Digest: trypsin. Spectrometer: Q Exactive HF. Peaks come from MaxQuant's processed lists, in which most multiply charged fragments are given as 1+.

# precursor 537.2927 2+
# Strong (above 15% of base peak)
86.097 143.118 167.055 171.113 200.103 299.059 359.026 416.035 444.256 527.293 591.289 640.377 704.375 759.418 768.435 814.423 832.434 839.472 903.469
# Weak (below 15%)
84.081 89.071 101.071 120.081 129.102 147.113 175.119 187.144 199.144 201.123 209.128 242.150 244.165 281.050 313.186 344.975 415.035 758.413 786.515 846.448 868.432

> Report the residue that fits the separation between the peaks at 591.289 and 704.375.
The observed gap, 113.086, agrees with the residue mass of leucine or isoleucine (L/I), 113.084.

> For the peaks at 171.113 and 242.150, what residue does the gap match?
Measured gap 71.037 versus residue mass 71.037: a match to alanine (A).

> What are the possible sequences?
GLAQLM[Oxidation]PATR (confidence 99%)

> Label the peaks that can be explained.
[(86.10, "Imm-L/I"), (101.07, "Imm-Q"), (143.12, "a2"), (171.11, "b2"), (175.12, "y1"), (200.10, "int(AQ)"), (242.15, "b3"), (313.19, "int(LAQ)"), (444.26, "y4"), (527.29, "y5-CH4SO"), (591.29, "y5"), (640.38, "y6-CH4SO"), (704.38, "y6"), (768.44, "y7-CH4SO"), (814.42, "y7-H2O"), (832.43, "y7"), (839.47, "y8-CH4SO"), (903.47, "y8")]

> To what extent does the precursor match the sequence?
The mass error is +0.9 ppm, as the calculated m/z is 537.2922.

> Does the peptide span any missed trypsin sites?
No site was missed.

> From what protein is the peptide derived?
Elongation factor 2 (fusA, A0A060HQK7), residues 631 to 640.

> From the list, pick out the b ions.
b2 and b3.